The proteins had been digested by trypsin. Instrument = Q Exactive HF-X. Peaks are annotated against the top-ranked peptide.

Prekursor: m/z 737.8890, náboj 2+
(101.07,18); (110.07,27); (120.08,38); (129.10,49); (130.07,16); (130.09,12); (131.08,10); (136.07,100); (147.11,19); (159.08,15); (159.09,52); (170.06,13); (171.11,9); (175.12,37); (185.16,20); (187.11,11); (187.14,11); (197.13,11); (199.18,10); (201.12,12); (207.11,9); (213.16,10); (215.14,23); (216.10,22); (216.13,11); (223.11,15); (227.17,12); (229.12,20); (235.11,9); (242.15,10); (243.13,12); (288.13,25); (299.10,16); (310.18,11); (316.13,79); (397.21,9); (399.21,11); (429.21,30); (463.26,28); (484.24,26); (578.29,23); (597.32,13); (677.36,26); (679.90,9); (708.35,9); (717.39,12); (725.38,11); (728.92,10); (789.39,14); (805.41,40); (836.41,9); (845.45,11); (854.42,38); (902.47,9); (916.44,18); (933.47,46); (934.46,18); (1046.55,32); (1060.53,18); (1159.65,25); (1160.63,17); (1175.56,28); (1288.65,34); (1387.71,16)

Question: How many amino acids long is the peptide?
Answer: 12 amino acid residues.

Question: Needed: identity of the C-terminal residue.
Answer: Arginine, R.

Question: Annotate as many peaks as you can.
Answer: 175.12: y_1 | 578.29: y_5 | 677.36: y_6 | 805.41: y_7 | 933.47: y_8 | 1046.55: y_9 | 316.13: b_2 | 429.21: b_3 | 916.44: y_8-NH3 | 288.13: a_2 | 101.07: imm(Q) | 159.09: imm(W)

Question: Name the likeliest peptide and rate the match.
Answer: WELLQQVNTSTR (99%)

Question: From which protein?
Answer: Keratin, type II cytoskeletal 1b (Krt77, Q6IFZ6), residues 199 to 210.

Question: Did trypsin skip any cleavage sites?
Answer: None present.

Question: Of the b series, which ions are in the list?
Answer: b2 and b3.

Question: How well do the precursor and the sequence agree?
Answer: Against the calculated m/z of 737.8861, the error is +4.0 ppm.